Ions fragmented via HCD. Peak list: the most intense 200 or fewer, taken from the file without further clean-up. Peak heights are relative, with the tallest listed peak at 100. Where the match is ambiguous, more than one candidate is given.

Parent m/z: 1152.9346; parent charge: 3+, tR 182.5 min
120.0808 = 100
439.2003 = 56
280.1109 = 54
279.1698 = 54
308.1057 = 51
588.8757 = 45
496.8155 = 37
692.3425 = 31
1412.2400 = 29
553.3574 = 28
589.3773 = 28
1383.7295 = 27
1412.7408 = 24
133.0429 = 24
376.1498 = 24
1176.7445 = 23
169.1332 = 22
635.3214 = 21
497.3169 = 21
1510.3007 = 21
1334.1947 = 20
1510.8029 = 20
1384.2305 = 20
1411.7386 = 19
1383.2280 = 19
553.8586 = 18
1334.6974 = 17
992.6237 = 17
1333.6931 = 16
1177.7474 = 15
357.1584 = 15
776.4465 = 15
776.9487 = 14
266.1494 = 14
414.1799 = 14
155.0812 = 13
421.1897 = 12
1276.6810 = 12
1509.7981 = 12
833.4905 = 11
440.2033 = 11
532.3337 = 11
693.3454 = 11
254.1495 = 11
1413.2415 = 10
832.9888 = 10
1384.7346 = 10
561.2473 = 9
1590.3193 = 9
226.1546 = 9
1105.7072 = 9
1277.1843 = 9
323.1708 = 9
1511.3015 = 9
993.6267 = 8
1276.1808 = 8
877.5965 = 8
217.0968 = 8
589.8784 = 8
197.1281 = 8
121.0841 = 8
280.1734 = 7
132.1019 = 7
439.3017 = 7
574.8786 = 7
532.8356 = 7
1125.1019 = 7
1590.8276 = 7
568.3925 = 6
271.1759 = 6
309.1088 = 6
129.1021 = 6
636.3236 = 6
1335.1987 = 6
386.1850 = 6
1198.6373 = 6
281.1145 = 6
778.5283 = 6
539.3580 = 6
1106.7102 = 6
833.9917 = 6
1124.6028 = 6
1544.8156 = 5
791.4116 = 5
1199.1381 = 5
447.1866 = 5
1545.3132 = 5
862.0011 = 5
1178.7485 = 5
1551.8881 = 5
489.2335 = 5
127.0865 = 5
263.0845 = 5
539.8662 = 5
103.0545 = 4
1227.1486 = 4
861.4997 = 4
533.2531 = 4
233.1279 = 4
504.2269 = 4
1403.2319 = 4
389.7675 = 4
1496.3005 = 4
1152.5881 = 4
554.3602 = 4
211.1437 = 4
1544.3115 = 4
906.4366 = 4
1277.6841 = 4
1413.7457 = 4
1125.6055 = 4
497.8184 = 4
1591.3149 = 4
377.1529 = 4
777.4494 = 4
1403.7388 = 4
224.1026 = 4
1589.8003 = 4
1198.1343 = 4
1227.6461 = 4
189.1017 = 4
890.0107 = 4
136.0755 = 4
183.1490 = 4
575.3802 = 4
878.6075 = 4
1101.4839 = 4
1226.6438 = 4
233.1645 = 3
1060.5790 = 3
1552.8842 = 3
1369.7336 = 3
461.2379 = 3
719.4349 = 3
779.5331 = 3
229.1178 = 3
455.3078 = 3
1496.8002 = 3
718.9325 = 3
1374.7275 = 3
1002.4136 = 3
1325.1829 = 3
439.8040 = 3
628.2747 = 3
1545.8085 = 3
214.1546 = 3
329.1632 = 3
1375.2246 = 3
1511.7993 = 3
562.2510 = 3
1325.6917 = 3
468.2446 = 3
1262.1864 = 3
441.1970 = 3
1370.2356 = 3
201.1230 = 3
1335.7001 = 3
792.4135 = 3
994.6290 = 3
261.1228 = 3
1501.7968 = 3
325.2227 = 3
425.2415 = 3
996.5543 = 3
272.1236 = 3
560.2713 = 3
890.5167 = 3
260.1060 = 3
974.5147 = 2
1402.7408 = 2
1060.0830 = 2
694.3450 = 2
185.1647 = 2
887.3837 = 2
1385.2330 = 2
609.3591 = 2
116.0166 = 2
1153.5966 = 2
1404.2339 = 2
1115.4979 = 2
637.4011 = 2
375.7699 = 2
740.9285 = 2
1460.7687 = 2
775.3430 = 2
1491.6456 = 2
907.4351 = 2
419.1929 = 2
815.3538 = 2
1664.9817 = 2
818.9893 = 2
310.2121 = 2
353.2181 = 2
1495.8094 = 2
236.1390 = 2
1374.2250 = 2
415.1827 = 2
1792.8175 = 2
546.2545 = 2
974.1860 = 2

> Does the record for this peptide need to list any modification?
Yes, report carbamidomethylation on C30.

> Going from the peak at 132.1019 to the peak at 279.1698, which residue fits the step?
gap=147.0679; residue=phenylalanine (F); residue mass=147.0684

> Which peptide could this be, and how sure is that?
- KAVRLPIVDIAPYDIGGPDQEFGVDVGPVC(cam)FL [99%]

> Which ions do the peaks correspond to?
immonium F = 120.08, immonium F isotope = 121.08, GP-CO internal = 127.09, y1 = 132.10, immonium C(cam) = 133.04, immonium Y = 136.08, GP internal = 155.08, PV-CO internal = 169.13, LP-CO internal = 183.15, PV internal = 197.13, DI-CO internal = 201.12, LP internal = 211.14, DI internal = 229.12, PY-CO internal = 233.13, VGP internal = 254.15, VC(cam) internal = 260.11, PY internal = 261.12, GVD internal = 272.12, y2 = 279.17, C(cam)F-CO internal = 280.11, y2 isotope = 280.17, C(cam)F-CO internal isotope = 281.11, C(cam)F internal = 308.11, C(cam)F internal isotope = 309.11, PIV internal = 310.21, VGPV internal = 353.22, PVC(cam) internal = 357.16, PYD internal = 376.15, PYD internal isotope = 377.15, b7++ = 389.77, GPVC(cam) internal = 414.18, GPVC(cam) internal isotope = 415.18, FGVD internal = 419.19, y3-H2O = 421.19, PIVD internal = 425.24, y3 = 439.20, b8++ = 439.30, b8++ isotope = 439.80, y3 isotope = 440.20, APYD internal = 447.19, b4 = 455.31, PYDI internal = 489.23, b9++ = 496.82, b9++ isotope = 497.32, b9++ 2nd isotope = 497.82, PVC(cam)F internal = 504.23, PYDIG internal = 546.25, b10++ = 553.36, b10++ isotope = 553.86, b10++ 2nd isotope = 554.36, b5 = 568.39, b11++ = 588.88, b11++ isotope = 589.38, b11++ 2nd isotope = 589.88, PIVDIA internal = 609.36, y5 = 635.32, y5 isotope = 636.32, b12++ = 637.40, y6 = 692.34, y6 isotope = 693.35, y6 2nd isotope = 694.35, b13++ = 718.93, b13++ isotope = 719.43, b14++ = 776.45, b14++ isotope = 776.95, b14++ 2nd isotope = 777.45, b7 = 778.53, b7 isotope = 779.53, y7 = 791.41, y7 isotope = 792.41, b15++ = 832.99, b15++ isotope = 833.49, b15++ 2nd isotope = 833.99, b16++ = 861.50, b16++ isotope = 862.00, b8 = 877.60, b8 isotope = 878.61, b17++ = 890.01, b17++ isotope = 890.52, y8 = 906.44, y8 isotope = 907.44, b9 = 992.62, b9 isotope = 993.63, b9 2nd isotope = 994.63, b20++ = 1060.08, b20++ isotope = 1060.58, b10 = 1105.71, b10 isotope = 1106.71, b21++ = 1124.60, b21++ isotope = 1125.10, b21++ 2nd isotope = 1125.61, b11 = 1176.74, b11 isotope = 1177.75, b11 2nd isotope = 1178.75, b22++ = 1198.13, b22++ isotope = 1198.64, b22++ 2nd isotope = 1199.14, b23++ = 1226.64, b23++ isotope = 1227.15, b23++ 2nd isotope = 1227.65, b24++ = 1276.18, b24++ isotope = 1276.68, b24++ 2nd isotope = 1277.18, b24++ 3rd isotope = 1277.68, b25-NH3++ = 1325.18, b25-NH3++ isotope = 1325.69, b25++ = 1333.69, b25++ isotope = 1334.19, b25++ 2nd isotope = 1334.70, b25++ 3rd isotope = 1335.20, b26-H2O++ = 1374.23, b26-H2O++ isotope = 1374.73, b26-H2O++ 2nd isotope = 1375.22, b26++ = 1383.23, b26++ isotope = 1383.73, b26++ 2nd isotope = 1384.23, b26++ 3rd isotope = 1384.73, b27-H2O++ = 1402.74, b27-H2O++ isotope = 1403.23, b27-H2O++ 2nd isotope = 1403.74, b27-H2O++ 3rd isotope = 1404.23, b27++ = 1411.74, b27++ isotope = 1412.24, b27++ 2nd isotope = 1412.74, b27++ 3rd isotope = 1413.24, b29++ = 1509.80, b29++ isotope = 1510.30, b29++ 2nd isotope = 1510.80, b29++ 3rd isotope = 1511.30, b14 = 1551.89, b14 isotope = 1552.88, b30++ = 1589.80, b15 = 1664.98, y17 = 1792.82

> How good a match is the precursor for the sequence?
The calculated value is m/z 1152.9339, and the resulting error is +0.6 ppm.